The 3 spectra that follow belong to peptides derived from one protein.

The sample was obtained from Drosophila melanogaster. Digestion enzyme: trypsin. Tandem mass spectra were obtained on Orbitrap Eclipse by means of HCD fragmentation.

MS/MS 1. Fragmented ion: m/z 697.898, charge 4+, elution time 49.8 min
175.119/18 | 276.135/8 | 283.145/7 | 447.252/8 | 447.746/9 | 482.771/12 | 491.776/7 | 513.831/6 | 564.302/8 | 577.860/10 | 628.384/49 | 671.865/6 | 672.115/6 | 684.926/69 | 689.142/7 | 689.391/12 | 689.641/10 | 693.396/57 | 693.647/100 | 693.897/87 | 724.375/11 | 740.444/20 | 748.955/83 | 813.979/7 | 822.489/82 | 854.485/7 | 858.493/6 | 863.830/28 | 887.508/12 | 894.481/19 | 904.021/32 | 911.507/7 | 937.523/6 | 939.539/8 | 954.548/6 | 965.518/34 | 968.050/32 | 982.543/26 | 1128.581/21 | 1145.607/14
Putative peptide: QAGLRQSLGAYFQLTQAVRLGNLKR
How sure: near certain, 99%
Fragment matches: y1 at 175.119, y9^2 at 513.831, y10^2 at 577.860, y11^2 at 628.384, y12^2 at 684.926, y13^2 at 748.955, y14^2 at 822.489, y15^2 at 904.021, y16^2 at 939.539, y17^2 at 968.050, y23^3 at 863.830, y24^3 at 887.508, b8 at 854.485, b9 at 911.507, b10 at 982.543, b10^2 at 491.776, b11 at 1145.607, y13-NH3^2 at 740.444, y14-NH3^2 at 813.979, b7-NH3 at 724.375, b9-NH3 at 894.481, b9-H2O^2 at 447.252, b9-NH3^2 at 447.746, b10-NH3 at 965.518, b10-H2O^2 at 482.771, b11-NH3 at 1128.581, b11-H2O^2 at 564.302, a10 at 954.548, prec-H2O^4 at 693.396, prec-NH3^4 at 693.647, int FQ at 276.135, prec-NH3^4 13C at 693.897

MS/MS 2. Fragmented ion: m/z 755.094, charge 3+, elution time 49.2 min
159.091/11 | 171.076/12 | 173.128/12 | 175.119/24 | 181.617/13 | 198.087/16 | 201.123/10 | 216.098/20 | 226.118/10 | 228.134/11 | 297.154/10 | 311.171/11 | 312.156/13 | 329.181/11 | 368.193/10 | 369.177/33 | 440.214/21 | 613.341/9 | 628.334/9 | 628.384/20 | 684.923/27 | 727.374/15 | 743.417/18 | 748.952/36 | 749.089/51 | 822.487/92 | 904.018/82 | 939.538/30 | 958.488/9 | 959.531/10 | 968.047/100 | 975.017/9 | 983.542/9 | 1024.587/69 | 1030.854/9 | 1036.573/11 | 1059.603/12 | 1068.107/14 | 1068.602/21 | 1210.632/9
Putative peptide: QSLGAYFQLTQAVRLGNLKR
How sure: near certain, 99%
Fragment matches: y1 at 175.119, y11^2 at 628.384, y12^2 at 684.923, y13^2 at 748.952, y14^2 at 822.487, y15^2 at 904.018, y16^2 at 939.538, y17^2 at 968.047, y18^2 at 1024.587, y19^2 at 1068.107, b2 at 216.098, b3 at 329.181, y17-NH3^2 at 959.531, b2-H2O at 198.087, b3-H2O at 311.171, b3-NH3 at 312.156, b4-H2O at 368.193, b4-NH3 at 369.177, b5-NH3 at 440.214, b19-NH3^2 at 1036.573, prec-H2O^3 at 749.089, int SL-CO at 173.128, int SL at 201.123, int NL at 228.134, y19^2 13C at 1068.602

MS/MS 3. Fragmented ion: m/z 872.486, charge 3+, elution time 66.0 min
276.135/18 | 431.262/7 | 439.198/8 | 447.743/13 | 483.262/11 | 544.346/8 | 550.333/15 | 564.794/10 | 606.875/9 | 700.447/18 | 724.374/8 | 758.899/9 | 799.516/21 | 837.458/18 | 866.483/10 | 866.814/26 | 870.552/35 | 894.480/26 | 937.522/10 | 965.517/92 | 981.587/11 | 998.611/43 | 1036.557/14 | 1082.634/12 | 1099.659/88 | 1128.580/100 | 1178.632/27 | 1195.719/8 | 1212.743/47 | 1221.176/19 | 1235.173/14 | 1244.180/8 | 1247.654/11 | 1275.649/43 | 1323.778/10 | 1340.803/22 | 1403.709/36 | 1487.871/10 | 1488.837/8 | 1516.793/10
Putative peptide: (-17.03)-QAGLRQSLGAYFQLTQAVRLGNLK
How sure: near certain, 99%
Fragment matches: y4 at 431.262, y5 at 544.346, y6 at 700.447, y7 at 799.516, y8 at 870.552, y9 at 998.611, y10 at 1099.659, y10^2 at 550.333, y11 at 1212.743, y11^2 at 606.875, y12 at 1340.803, y13 at 1487.871, b7 at 724.374, b8 at 837.458, b9 at 894.480, b9^2 at 447.743, b10 at 965.517, b10^2 at 483.262, b11 at 1128.580, b11^2 at 564.794, b12 at 1275.649, b13 at 1403.709, b14 at 1516.793, b14^2 at 758.899, b19^2 at 1036.557, b22^2 at 1178.632, b23^2 at 1235.173, y9-NH3 at 981.587, y10-NH3 at 1082.634, y11-NH3 at 1195.719, y12-NH3 at 1323.778, a10 at 937.522, a12 at 1247.654, prec-H2O^3 at 866.483, prec-NH3^3 at 866.814, int FQ at 276.135, int YFQ at 439.198

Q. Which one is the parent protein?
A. Probable 26S proteasome non-ATPase regulatory subunit 3 (Rpn3, P25161).

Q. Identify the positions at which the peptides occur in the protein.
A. QAGLRQSLGAYFQLTQAVRLGNLK (311-334), QAGLRQSLGAYFQLTQAVRLGNLKR (311-335), QSLGAYFQLTQAVRLGNLKR (316-335).

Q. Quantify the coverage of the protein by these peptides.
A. 25 of its 494 residues (5%).